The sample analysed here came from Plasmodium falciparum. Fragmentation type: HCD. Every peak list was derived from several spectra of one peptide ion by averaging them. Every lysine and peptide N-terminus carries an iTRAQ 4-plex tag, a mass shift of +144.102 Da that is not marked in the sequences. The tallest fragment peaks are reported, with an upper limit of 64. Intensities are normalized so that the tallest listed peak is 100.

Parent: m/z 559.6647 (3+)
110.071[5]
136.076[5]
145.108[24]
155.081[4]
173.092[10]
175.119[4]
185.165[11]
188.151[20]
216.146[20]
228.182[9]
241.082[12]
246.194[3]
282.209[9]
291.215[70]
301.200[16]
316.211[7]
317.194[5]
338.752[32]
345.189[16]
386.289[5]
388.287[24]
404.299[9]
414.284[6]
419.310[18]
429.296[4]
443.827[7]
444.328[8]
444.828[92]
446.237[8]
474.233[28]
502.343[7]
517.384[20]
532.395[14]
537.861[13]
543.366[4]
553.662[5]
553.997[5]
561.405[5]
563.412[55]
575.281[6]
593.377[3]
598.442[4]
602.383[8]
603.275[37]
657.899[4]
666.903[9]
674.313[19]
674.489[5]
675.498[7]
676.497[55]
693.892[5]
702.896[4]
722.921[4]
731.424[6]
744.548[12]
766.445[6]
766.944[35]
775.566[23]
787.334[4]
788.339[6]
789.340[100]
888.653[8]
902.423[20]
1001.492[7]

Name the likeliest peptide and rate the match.
AEEEADLVIKK [99%]

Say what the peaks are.
291.215 y1
563.412 y2
282.209 y2 2+
676.497 y3
338.752 y3 2+
775.566 y4
388.287 y4 2+
888.653 y5
444.828 y5 2+
502.343 y6 2+
537.861 y7 2+
602.383 y8 2+
666.903 y9 2+
731.424 y10 2+
216.146 b1
345.189 b2
474.233 b3
603.275 b4
674.313 b5
789.340 b6
902.423 b7
1001.492 b8
693.892 b10 2+
593.377 y8-H2O 2+
657.899 y9-H2O 2+
188.151 a1
317.194 a2
446.237 a3
575.281 a4
553.662 prec-H2O 3+
386.289 int. IK
598.442 int. LVIK
145.108 whole tag
553.997 prec-H2O 3+ isotope